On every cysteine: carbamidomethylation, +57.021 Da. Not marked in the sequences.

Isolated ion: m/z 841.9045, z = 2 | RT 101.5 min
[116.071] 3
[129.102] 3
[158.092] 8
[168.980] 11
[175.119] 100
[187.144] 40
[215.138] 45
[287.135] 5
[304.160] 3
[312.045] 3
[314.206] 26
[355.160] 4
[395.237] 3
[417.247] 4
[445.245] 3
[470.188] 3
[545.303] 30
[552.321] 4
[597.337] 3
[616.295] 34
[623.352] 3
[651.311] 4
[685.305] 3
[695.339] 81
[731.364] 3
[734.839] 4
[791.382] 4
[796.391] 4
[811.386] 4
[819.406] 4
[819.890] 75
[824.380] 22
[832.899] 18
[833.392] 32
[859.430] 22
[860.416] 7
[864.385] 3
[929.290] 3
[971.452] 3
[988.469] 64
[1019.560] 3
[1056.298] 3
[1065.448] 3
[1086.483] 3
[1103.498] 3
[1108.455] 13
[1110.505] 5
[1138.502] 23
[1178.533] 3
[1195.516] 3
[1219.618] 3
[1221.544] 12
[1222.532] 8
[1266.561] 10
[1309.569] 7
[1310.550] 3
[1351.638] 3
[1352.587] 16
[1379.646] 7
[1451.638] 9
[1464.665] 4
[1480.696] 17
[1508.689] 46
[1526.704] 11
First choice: TLVMLDEQGEQLER and a sodium ion in place of a proton (+21.982 Da), position not fixed by the fragments
Confidence in the match: strong
Observed mass: 1681.794 Da
Matched peaks:
175.119: y_1+
304.160: y_2+
417.247: y_3+
545.303: y_4+
731.364: y_6+
859.430: y_7+
988.469: y_8+
685.305: y_11++
734.839: y_12++
791.382: y_13++
215.138: b_2+
314.206: b_3+
445.245: b_4+
695.339: b_6+
824.380: b_7+
1138.502: b_10+
1266.561: b_11+
1379.646: b_12+
1508.689: b_13+
158.092: y_1-NH3+
287.135: y_2-NH3+
1108.455: y_9-NH3+
1221.544: y_10-NH3+
1451.638: y_12-NH3+
187.144: a_2+
796.391: a_7+
1110.505: a_10+
1480.696: a_13+
832.899: precursor-H2O++
833.392: precursor-NH3++

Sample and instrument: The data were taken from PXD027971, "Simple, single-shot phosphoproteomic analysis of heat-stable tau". Species listed for the study: Macaca mulatta and Rattus norvegicus. Sample conditions: material: dorsolateral prefrontal cortex; time: 7 years of age; age group: young; extract: heat-stable fraction, total lysate (unenriched). enzyme=trypsin. What were the spectra measured on? Q Exactive.